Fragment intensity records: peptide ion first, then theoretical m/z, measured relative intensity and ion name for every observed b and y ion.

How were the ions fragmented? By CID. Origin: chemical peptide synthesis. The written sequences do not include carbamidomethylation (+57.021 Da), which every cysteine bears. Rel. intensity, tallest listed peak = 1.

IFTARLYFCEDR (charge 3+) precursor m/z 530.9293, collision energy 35
-----
175.119 (0.007) [y1]
210.098 (0.001) [y3++]
261.160 (0.097) [b2]
290.113 (0.029) [y4++]
290.146 (0.029) [y2]
295.176 (0.001) [b5++]
351.719 (0.002) [b6++]
362.207 (0.010) [b3]
363.647 (0.022) [y5++]
419.188 (0.047) [y3]
433.245 (0.020) [b4]
433.250 (0.020) [b7++]
445.179 (0.008) [y6++]
501.721 (0.003) [y7++]
506.784 (0.012) [b8++]
579.219 (0.053) [y4]
586.800 (0.005) [b9++]
589.346 (0.003) [b5]
615.290 (0.053) [y9++]
651.321 (0.004) [b10++]
665.814 (1.000) [y10++]
702.430 (0.004) [b6]
708.834 (0.004) [b11++]
726.288 (0.037) [y5]
739.348 (0.142) [y11++]
865.493 (0.008) [b7]
889.351 (0.002) [y6]
1002.435 (0.001) [y7]
1012.561 (0.003) [b8]
-----

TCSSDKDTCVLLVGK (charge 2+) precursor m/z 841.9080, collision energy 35
-----
262.086 (0.125) [b2]
303.203 (0.321) [y3]
349.118 (0.049) [b3]
397.653 (0.026) [b7++]
416.287 (0.427) [y4]
436.150 (0.051) [b4]
445.262 (0.018) [y8++]
448.177 (0.032) [b8++]
502.776 (0.012) [y9++]
528.192 (0.067) [b9++]
529.371 (0.281) [y5]
551.177 (0.303) [b5]
566.823 (0.076) [y10++]
577.726 (0.379) [b10++]
624.337 (0.035) [y11++]
628.439 (0.104) [y6]
634.268 (0.530) [b11++]
667.853 (0.201) [y12++]
679.272 (0.202) [b6]
690.810 (0.306) [b12++]
711.369 (0.481) [y13++]
740.345 (0.094) [b13++]
768.855 (0.068) [b14++]
788.470 (0.330) [y7]
791.384 (0.142) [y14++]
794.299 (0.434) [b7]
889.518 (0.401) [y8]
895.346 (0.133) [b8]
1004.544 (0.769) [y9]
1055.377 (0.132) [b9]
1132.639 (0.580) [y10]
1154.445 (0.407) [b10]
1247.666 (0.215) [y11]
1267.529 (0.604) [b11]
1334.698 (0.172) [y12]
1380.613 (0.649) [b12]
1421.730 (0.326) [y13]
1479.682 (1.000) [b13]
1536.703 (0.173) [b14]
-----

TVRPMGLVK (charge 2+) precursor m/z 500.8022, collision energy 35
-----
147.113 (0.087) [y1]
201.123 (0.023) [b2]
208.647 (0.001) [y4++]
246.181 (0.121) [y2]
274.167 (0.015) [y5++]
293.163 (0.001) [b5++]
357.224 (0.098) [b3]
359.265 (0.018) [y3]
378.215 (0.120) [b7++]
400.744 (0.028) [y7++]
416.287 (0.032) [y4]
427.749 (0.087) [b8++]
450.278 (0.043) [y8++]
454.277 (0.005) [b4]
547.327 (0.004) [y5]
585.318 (0.041) [b5]
642.339 (0.084) [b6]
644.380 (0.164) [y6]
755.423 (0.653) [b7]
800.481 (0.046) [y7]
854.492 (1.000) [b8]
899.549 (0.003) [y8]
-----

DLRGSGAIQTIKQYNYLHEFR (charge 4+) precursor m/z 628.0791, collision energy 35
-----
175.119 (0.001) [y1]
193.113 (0.001) [b3++]
196.768 (0.004) [y4+++]
226.119 (0.007) [y3++]
229.118 (0.013) [b2]
234.462 (0.006) [y5+++]
265.140 (0.001) [b5++]
288.817 (0.002) [y6+++]
294.648 (0.239) [y4++]
322.187 (0.294) [y2]
326.831 (0.007) [y7+++]
329.169 (0.028) [b7++]
351.190 (0.074) [y5++]
381.186 (0.004) [y8+++]
385.219 (0.066) [b3]
385.711 (0.066) [b8++]
414.238 (0.021) [b12+++]
423.872 (0.021) [y9+++]
432.722 (0.044) [y6++]
442.241 (0.014) [b4]
449.741 (0.050) [b9++]
451.230 (0.234) [y3]
456.925 (0.033) [b13+++]
466.570 (0.048) [y10+++]
489.743 (0.031) [y7++]
500.265 (0.049) [b10++]
511.279 (0.017) [b14+++]
529.273 (0.054) [b5]
537.947 (0.120) [y12+++]
549.293 (0.029) [b15+++]
556.807 (0.056) [b11++]
571.275 (0.137) [y8++]
580.634 (0.118) [y13+++]
586.294 (0.047) [b6]
588.289 (1.000) [y4]
603.648 (0.067) [b16+++]
618.328 (0.092) [y14+++]
620.854 (0.018) [b12++]
635.304 (0.074) [y9++]
641.343 (0.016) [b17+++]
657.331 (0.480) [b7]
661.015 (0.015) [y16+++]
684.883 (0.114) [b13++]
687.029 (0.068) [b18+++]
699.352 (0.475) [y10++]
701.373 (0.271) [y5]
709.032 (0.056) [y18+++]
730.043 (0.135) [b19+++]
755.894 (0.286) [y11++]
761.066 (0.044) [y19+++]
766.415 (0.131) [b14++]
770.416 (0.362) [b8]
798.761 (0.072) [y20+++]
806.418 (0.542) [y12++]
823.436 (0.503) [b15++]
864.436 (0.100) [y6]
870.447 (0.188) [y13++]
898.474 (0.124) [b9]
904.968 (0.227) [b16++]
926.989 (0.026) [y14++]
961.510 (0.079) [b17++]
962.507 (0.041) [y15++]
978.479 (0.048) [y7]
999.522 (0.066) [b10]
1030.040 (0.002) [b18++]
1034.534 (0.002) [y17++]
1094.561 (0.013) [b19++]
1112.606 (0.188) [b11]
1141.542 (0.047) [y8]
1197.637 (0.001) [y20++]
1240.701 (0.012) [b12]
1269.601 (0.032) [y9]
1368.759 (0.003) [b13]
1397.696 (0.007) [y10]
1510.780 (0.001) [y11]
1531.823 (0.001) [b14]
1645.866 (0.001) [b15]
-----

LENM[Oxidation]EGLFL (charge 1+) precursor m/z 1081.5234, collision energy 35
-----
357.177 (0.013) [b3]
504.212 (0.057) [b4]
578.318 (0.043) [y5]
633.255 (0.092) [b5]
690.276 (0.108) [b6]
725.354 (0.047) [y6]
803.360 (0.748) [b7]
839.397 (0.309) [y7]
950.429 (1.000) [b8]
968.439 (0.039) [y8]
-----

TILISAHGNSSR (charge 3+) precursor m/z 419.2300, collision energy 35
-----
175.095 (0.013) [y3++]
175.119 (0.013) [y1]
215.139 (1.000) [b2]
232.117 (0.001) [y4++]
260.627 (0.007) [y5++]
262.151 (0.005) [y2]
328.223 (0.180) [b3]
329.157 (0.055) [y6++]
349.183 (0.005) [y3]
364.675 (0.081) [y7++]
368.721 (0.008) [b7++]
408.191 (0.349) [y8++]
441.307 (0.042) [b4]
454.253 (0.004) [b9++]
463.226 (0.006) [y4]
497.769 (0.229) [b10++]
528.339 (0.027) [b5]
541.285 (0.004) [b11++]
577.817 (0.088) [y11++]
599.376 (0.004) [b6]
657.306 (0.016) [y6]
728.343 (0.002) [y7]
736.435 (0.001) [b7]
793.457 (0.001) [b8]
815.375 (0.018) [y8]
907.500 (0.001) [b9]
928.460 (0.001) [y9]
994.532 (0.001) [b10]
-----

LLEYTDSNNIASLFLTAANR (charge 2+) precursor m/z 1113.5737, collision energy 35
-----
356.218 (0.011) [b3]
360.199 (0.130) [y3]
431.236 (0.200) [y4]
519.281 (0.030) [b4]
532.284 (0.391) [y5]
532.298 (0.391) [y10++]
620.329 (0.024) [b5]
645.368 (0.560) [y6]
735.356 (0.072) [b6]
746.399 (0.007) [y14++]
792.436 (1.000) [y7]
822.388 (0.024) [b7]
854.437 (0.021) [y16++]
905.520 (0.263) [y8]
935.968 (0.188) [y17++]
936.431 (0.188) [b8]
992.552 (0.601) [y9]
1000.490 (0.125) [y18++]
1050.474 (0.175) [b9]
1057.032 (0.016) [y19++]
1063.589 (0.853) [y10]
1163.558 (0.323) [b10]
1176.674 (0.174) [y11]
1234.595 (0.169) [b11]
1290.716 (0.161) [y12]
1321.627 (0.082) [b12]
1404.759 (0.124) [y13]
1434.711 (0.222) [b13]
1491.791 (0.156) [y14]
1581.780 (0.209) [b14]
1606.818 (0.116) [y15]
1694.864 (0.186) [b15]
1707.866 (0.088) [y16]
1795.911 (0.094) [b16]
1866.948 (0.061) [b17]
1870.929 (0.025) [y17]
1937.985 (0.028) [b18]
-----

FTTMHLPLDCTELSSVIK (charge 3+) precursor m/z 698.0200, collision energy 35
-----
249.123 (0.080) [b2]
260.197 (0.062) [y2]
267.168 (0.019) [y5++]
309.639 (0.002) [b5++]
323.710 (0.010) [y6++]
350.171 (0.007) [b3]
359.265 (0.035) [y3]
388.232 (0.011) [y7++]
414.707 (0.020) [b7++]
446.297 (0.361) [y4]
471.249 (0.090) [b8++]
481.212 (0.024) [b4]
518.771 (0.267) [y9++]
528.763 (0.340) [b9++]
533.329 (0.611) [y5]
576.284 (0.215) [y10++]
608.778 (0.387) [b10++]
618.270 (0.088) [b5]
632.826 (0.081) [y11++]
646.413 (1.000) [y6]
659.302 (0.357) [b11++]
681.353 (0.425) [y12++]
723.823 (0.605) [b12++]
731.354 (0.265) [b6]
737.895 (0.093) [y13++]
775.456 (0.654) [y7]
806.424 (0.121) [y14++]
828.407 (0.033) [b7]
867.397 (0.071) [b15++]
876.504 (0.513) [y8]
941.491 (0.224) [b8]
973.474 (0.265) [b17++]
1036.534 (0.247) [y9]
1056.518 (0.203) [b9]
1151.561 (0.090) [y10]
1216.549 (0.075) [b10]
1264.645 (0.009) [y11]
1446.639 (0.017) [b12]
1474.782 (0.002) [y13]
1559.723 (0.002) [b13]
-----

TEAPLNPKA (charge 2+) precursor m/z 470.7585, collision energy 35
-----
215.126 (0.002) [y4++]
218.150 (0.006) [y2]
231.098 (0.615) [b2]
302.135 (0.325) [b3]
315.203 (0.105) [y3]
320.195 (0.021) [y6++]
355.713 (0.136) [y7++]
399.187 (0.017) [b4]
420.235 (0.013) [y8++]
426.235 (0.177) [b8++]
429.246 (0.034) [y4]
512.271 (0.019) [b5]
542.330 (0.015) [y5]
626.314 (0.081) [b6]
639.382 (0.576) [y6]
710.420 (1.000) [y7]
723.367 (0.005) [b7]
839.462 (0.005) [y8]
851.462 (0.004) [b8]
-----

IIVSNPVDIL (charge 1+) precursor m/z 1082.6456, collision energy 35
-----
326.244 (0.011) [b3]
413.276 (0.003) [b4]
527.319 (0.081) [b5]
556.334 (0.378) [y5]
624.372 (0.045) [b6]
670.377 (0.090) [y6]
723.440 (0.101) [b7]
757.409 (0.071) [y7]
838.467 (0.709) [b8]
856.477 (0.073) [y8]
951.551 (1.000) [b9]
969.562 (0.032) [y9]
-----

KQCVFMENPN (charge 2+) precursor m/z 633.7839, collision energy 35
-----
230.114 (0.288) [y2]
257.161 (0.015) [b2]
332.168 (0.015) [b5++]
344.156 (0.125) [y3]
417.191 (0.075) [b3]
462.209 (0.025) [b7++]
473.199 (0.078) [y4]
516.260 (0.182) [b4]
519.231 (0.184) [b8++]
567.757 (1.000) [b9++]
604.240 (0.169) [y5]
663.328 (0.200) [b5]
751.308 (0.177) [y6]
794.369 (0.161) [b6]
850.376 (0.054) [y7]
923.411 (0.317) [b7]
1010.407 (0.074) [y8]
1037.454 (0.588) [b8]
1134.507 (0.033) [b9]
1138.466 (0.136) [y9]
-----

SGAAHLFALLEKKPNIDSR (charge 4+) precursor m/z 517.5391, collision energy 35
-----
175.119 (0.014) [y1]
189.093 (0.004) [y3++]
216.098 (0.061) [b3]
262.151 (0.527) [y2]
269.143 (0.018) [b6++]
277.156 (0.009) [y7+++]
287.135 (0.034) [b4]
319.854 (0.029) [y8+++]
342.677 (0.021) [b7++]
351.182 (0.048) [y6++]
377.178 (0.084) [y3]
378.195 (0.043) [b8++]
400.563 (0.340) [y10+++]
413.568 (0.024) [b12+++]
415.230 (0.099) [y7++]
424.194 (0.054) [b5]
434.737 (0.079) [b9++]
438.258 (0.267) [y11+++]
456.266 (0.044) [b13+++]
461.937 (0.108) [y12+++]
479.277 (0.341) [y8++]
488.617 (0.057) [b14+++]
490.262 (0.064) [y4]
491.279 (0.098) [b10++]
510.959 (0.135) [y13+++]
526.631 (0.036) [b15+++]
537.278 (0.052) [b6]
543.799 (0.361) [y9++]
548.654 (0.305) [y14+++]
564.326 (0.025) [b16+++]
594.340 (0.634) [y15+++]
600.341 (0.547) [y10++]
602.668 (1.000) [b17+++]
604.305 (0.081) [y5]
618.019 (0.601) [y16+++]
641.699 (0.660) [y17+++]
656.883 (0.230) [y11++]
660.706 (0.426) [y18+++]
683.896 (0.244) [b13++]
684.346 (0.107) [b7]
692.401 (0.199) [y12++]
701.358 (0.283) [y6]
732.422 (0.023) [b14++]
755.383 (0.352) [b8]
765.936 (0.172) [y13++]
789.444 (0.013) [b15++]
822.478 (0.105) [y14++]
829.453 (0.055) [y7]
845.986 (0.004) [b16++]
868.468 (0.268) [b9]
891.007 (0.005) [y15++]
903.499 (0.008) [b17++]
947.015 (0.001) [b18++]
957.548 (0.013) [y8]
981.552 (0.027) [b10]
990.555 (0.001) [y18++]
1086.590 (0.004) [y9]
1110.594 (0.016) [b11]
1199.674 (0.002) [y10]
1238.689 (0.002) [b12]
1383.795 (0.002) [y12]
-----

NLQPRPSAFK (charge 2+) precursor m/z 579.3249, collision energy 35
-----
228.134 (0.073) [b2]
294.181 (0.054) [y2]
305.177 (0.003) [b5++]
353.206 (0.007) [y6++]
356.193 (0.176) [b3]
365.218 (0.016) [y3]
401.732 (0.014) [y7++]
432.738 (0.009) [b8++]
452.250 (0.004) [y4]
453.246 (0.004) [b4]
465.761 (0.207) [y8++]
506.272 (0.029) [b9++]
522.303 (0.117) [y9++]
549.303 (0.088) [y5]
609.347 (0.079) [b5]
705.404 (0.016) [y6]
706.399 (0.008) [b6]
793.432 (0.019) [b7]
802.457 (1.000) [y7]
864.469 (0.127) [b8]
930.516 (0.228) [y8]
1011.537 (0.235) [b9]
1043.600 (0.001) [y9]
-----

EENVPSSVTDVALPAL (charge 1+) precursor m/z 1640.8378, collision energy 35
-----
472.204 (0.002) [b4]
484.313 (0.001) [y5]
569.257 (0.013) [b5]
583.381 (0.003) [y6]
656.289 (0.008) [b6]
743.321 (0.002) [b7]
799.456 (0.006) [y8]
842.389 (0.022) [b8]
898.524 (0.004) [y9]
943.437 (0.010) [b9]
985.556 (0.004) [y10]
1058.464 (0.024) [b10]
1072.589 (0.002) [y11]
1157.532 (0.134) [b11]
1169.641 (0.085) [y12]
1228.569 (0.151) [b12]
1268.710 (0.005) [y13]
1341.653 (1.000) [b13]
1382.753 (0.007) [y14]
1438.706 (0.008) [b14]
1509.743 (0.083) [b15]
1511.795 (0.002) [y15]
-----